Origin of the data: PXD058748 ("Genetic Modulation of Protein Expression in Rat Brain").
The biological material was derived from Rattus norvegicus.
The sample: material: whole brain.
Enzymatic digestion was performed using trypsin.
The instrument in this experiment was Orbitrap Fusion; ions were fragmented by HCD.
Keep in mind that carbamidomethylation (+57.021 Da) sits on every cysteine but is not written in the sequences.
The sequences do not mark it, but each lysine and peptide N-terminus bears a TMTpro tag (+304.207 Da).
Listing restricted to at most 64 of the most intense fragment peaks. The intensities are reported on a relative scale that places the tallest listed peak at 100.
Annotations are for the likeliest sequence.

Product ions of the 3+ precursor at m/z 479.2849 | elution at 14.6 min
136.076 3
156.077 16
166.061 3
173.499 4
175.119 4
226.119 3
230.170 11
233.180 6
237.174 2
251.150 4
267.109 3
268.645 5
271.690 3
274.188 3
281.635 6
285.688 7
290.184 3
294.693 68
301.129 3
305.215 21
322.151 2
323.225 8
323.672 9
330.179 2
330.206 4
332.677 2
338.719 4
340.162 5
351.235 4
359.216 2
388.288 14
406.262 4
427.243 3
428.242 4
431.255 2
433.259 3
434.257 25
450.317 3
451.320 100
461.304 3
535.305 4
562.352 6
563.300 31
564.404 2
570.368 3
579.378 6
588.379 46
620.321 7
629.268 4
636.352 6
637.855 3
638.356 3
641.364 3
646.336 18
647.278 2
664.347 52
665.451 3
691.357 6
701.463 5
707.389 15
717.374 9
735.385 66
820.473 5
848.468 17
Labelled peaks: {"y1+": 451.320, "y2++": 294.693, "b4+": 735.385, "b3+": 664.347, "y2+": 588.379, "b2+": 563.300, "b1+": 434.257, "tag ion": 305.215, "b3-H2O+": 646.336, "b5+": 848.468, "a4+": 707.389, "b4-H2O+": 717.374, "a3+": 636.352, "a5+": 820.473, "y3+": 701.463, "a2+": 535.305, "y3++": 351.235, "int IH": 251.150, "a1+": 406.262, "y2-H2O+": 570.368}
Rank 1: EETAIHK
Certainty: secure, 99%
Other contenders: nothing close
Mods: only the fixed ones | Theoretical neutral mass: 1434.8328 Da | Share of listed intensity explained: 71% | Bonds covered: 6 of 6 | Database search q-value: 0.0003 | Protein match: Protocadherin 9 (Pcdh9, A0A8I5ZK96) | Protein positions: 321-327 | Neutral mass: 1434.833 Da | Order taken from the database: none